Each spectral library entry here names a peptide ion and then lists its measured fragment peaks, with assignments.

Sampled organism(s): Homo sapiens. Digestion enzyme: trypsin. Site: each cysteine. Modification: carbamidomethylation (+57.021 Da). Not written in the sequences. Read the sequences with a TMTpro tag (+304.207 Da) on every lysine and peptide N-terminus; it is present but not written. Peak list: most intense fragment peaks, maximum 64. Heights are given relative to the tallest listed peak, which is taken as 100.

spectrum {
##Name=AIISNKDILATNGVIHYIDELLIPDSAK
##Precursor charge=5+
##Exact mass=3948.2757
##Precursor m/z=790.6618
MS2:
MZ=185.091|INT=13 int(PD-CO); MZ=213.086|INT=17 int(PD); MZ=230.170|INT=6; MZ=300.119|INT=8 int(PDS); MZ=301.129|INT=9 int(HY); MZ=305.213|INT=9 intact tag
MZ=376.252|INT=9 b1; MZ=411.238|INT=42 y5++; MZ=451.319|INT=64 y1; MZ=489.335|INT=11 b2; MZ=522.356|INT=17 y2; MZ=529.238|INT=8 int(HYID)
MZ=609.388|INT=68 y3; MZ=618.402|INT=8 b6++; MZ=641.050|INT=10; MZ=658.283|INT=7; MZ=674.082|INT=7; MZ=675.915|INT=26 b7++
MZ=706.404|INT=7 y4-H2O; MZ=724.415|INT=40 y4; MZ=732.458|INT=17 b8++; MZ=757.121|INT=33 b16+++; MZ=771.366|INT=11; MZ=788.998|INT=14 b9++
MZ=802.478|INT=11; MZ=804.461|INT=7; MZ=811.476|INT=23 b17+++; MZ=821.467|INT=100 y5; MZ=824.517|INT=18 b10++; MZ=840.502|INT=8
MZ=849.171|INT=8 b18+++; MZ=849.504|INT=19 b18+++ iso1; MZ=875.541|INT=11; MZ=882.840|INT=7; MZ=884.447|INT=6; MZ=887.516|INT=14 b19+++
MZ=887.846|INT=55; MZ=921.528|INT=31; MZ=924.857|INT=9; MZ=930.527|INT=41 b20+++; MZ=930.862|INT=98 b20+++ iso1; MZ=932.561|INT=6
MZ=959.224|INT=15; MZ=960.573|INT=34 b13++; MZ=968.221|INT=8 b21+++; MZ=968.555|INT=29; MZ=1002.597|INT=7; MZ=1010.107|INT=35 b14++
MZ=1014.498|INT=6; MZ=1049.818|INT=6; MZ=1058.628|INT=9; MZ=1066.649|INT=21 b15++; MZ=1067.149|INT=38 b15++ iso1; MZ=1108.652|INT=10
MZ=1195.697|INT=10; MZ=1217.710|INT=7; MZ=1316.726|INT=7; MZ=1317.727|INT=17; MZ=1352.758|INT=6; MZ=1373.260|INT=8
MZ=1374.772|INT=9; MZ=1426.799|INT=11; MZ=1526.692|INT=7; MZ=1644.964|INT=8
}
Confidence: 0.99

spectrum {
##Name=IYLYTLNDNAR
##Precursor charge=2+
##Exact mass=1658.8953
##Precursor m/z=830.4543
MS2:
MZ=158.092|INT=10 y1-NH3; MZ=175.118|INT=29 y1; MZ=187.144|INT=3; MZ=229.129|INT=6 y2-NH3; MZ=230.076|INT=5; MZ=230.169|INT=8
MZ=246.155|INT=8 y2; MZ=249.159|INT=11; MZ=277.154|INT=11; MZ=304.229|INT=3; MZ=305.213|INT=19 intact tag; MZ=343.161|INT=3 int(LND)
MZ=343.171|INT=12 y3-NH3; MZ=360.198|INT=60 y3; MZ=378.201|INT=3 int(LYT); MZ=390.303|INT=24 a1; MZ=418.298|INT=32 b1; MZ=458.199|INT=4 y4-NH3
MZ=475.225|INT=6 y4; MZ=523.254|INT=3; MZ=531.842|INT=3; MZ=553.365|INT=3 a2; MZ=555.214|INT=3; MZ=572.240|INT=8 y5-NH3
MZ=581.361|INT=22 b2; MZ=589.267|INT=5 y5; MZ=666.450|INT=5 a3; MZ=694.445|INT=20 b3; MZ=702.351|INT=8 y6; MZ=803.399|INT=10 y7
MZ=857.507|INT=11 b4; MZ=941.547|INT=3; MZ=958.552|INT=5 b5; MZ=966.463|INT=14 y8; MZ=1079.545|INT=12 y9; MZ=1225.593|INT=4
MZ=1242.607|INT=33 y10; MZ=1355.694|INT=5; MZ=1356.692|INT=7; MZ=1412.714|INT=6; MZ=1428.727|INT=3; MZ=1429.731|INT=4
MZ=1430.733|INT=4; MZ=1431.738|INT=8; MZ=1442.729|INT=3; MZ=1444.729|INT=3; MZ=1457.750|INT=3; MZ=1458.747|INT=7
MZ=1459.753|INT=7; MZ=1469.738|INT=3; MZ=1470.729|INT=4; MZ=1482.746|INT=6; MZ=1483.744|INT=7; MZ=1484.751|INT=11
MZ=1485.752|INT=23; MZ=1499.767|INT=16; MZ=1500.765|INT=33; MZ=1501.770|INT=44; MZ=1502.774|INT=75; MZ=1503.776|INT=86
MZ=1504.779|INT=100; MZ=1512.751|INT=3; MZ=1529.763|INT=5; MZ=1532.773|INT=5
}
Confidence: 0.99

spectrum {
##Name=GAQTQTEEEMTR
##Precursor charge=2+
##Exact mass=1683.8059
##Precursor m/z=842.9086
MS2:
MZ=158.092|INT=5 y1-NH3; MZ=175.118|INT=18 y1; MZ=212.102|INT=4; MZ=230.113|INT=3; MZ=230.169|INT=9; MZ=231.097|INT=5
MZ=241.081|INT=3; MZ=259.091|INT=6; MZ=259.139|INT=7 y2-NH3; MZ=276.166|INT=5 y2; MZ=305.213|INT=4 intact tag; MZ=360.140|INT=3 int(TEE)
MZ=362.235|INT=8 b1; MZ=390.180|INT=5 y3-NH3; MZ=405.278|INT=4 a2; MZ=407.206|INT=17 y3; MZ=424.182|INT=3; MZ=433.272|INT=11 b2
MZ=451.320|INT=3; MZ=471.171|INT=4; MZ=489.182|INT=3 int(TEEE); MZ=536.249|INT=18 y4; MZ=561.331|INT=7 b3; MZ=662.379|INT=4 b4
MZ=665.291|INT=20 y5; MZ=790.436|INT=7 b5; MZ=794.334|INT=4 y6; MZ=895.381|INT=11 y7; MZ=1023.440|INT=7 y8; MZ=1124.487|INT=14 y9
MZ=1235.528|INT=4 y10-NH3; MZ=1253.542|INT=5; MZ=1324.581|INT=5; MZ=1380.603|INT=6; MZ=1381.605|INT=8; MZ=1436.621|INT=3
MZ=1437.628|INT=5; MZ=1438.623|INT=7; MZ=1455.647|INT=8; MZ=1456.646|INT=10; MZ=1464.632|INT=4; MZ=1466.644|INT=4
MZ=1467.643|INT=6; MZ=1468.644|INT=6; MZ=1481.652|INT=5; MZ=1482.656|INT=6; MZ=1484.659|INT=13; MZ=1486.664|INT=13
MZ=1493.643|INT=3; MZ=1494.647|INT=4; MZ=1507.658|INT=5; MZ=1508.655|INT=11; MZ=1510.664|INT=17; MZ=1511.666|INT=24
MZ=1512.668|INT=27; MZ=1524.678|INT=13; MZ=1525.676|INT=34; MZ=1526.677|INT=35; MZ=1527.685|INT=52; MZ=1528.685|INT=88
MZ=1529.689|INT=100; MZ=1555.675|INT=3; MZ=1556.682|INT=4; MZ=1557.682|INT=5
}
Confidence: 0.99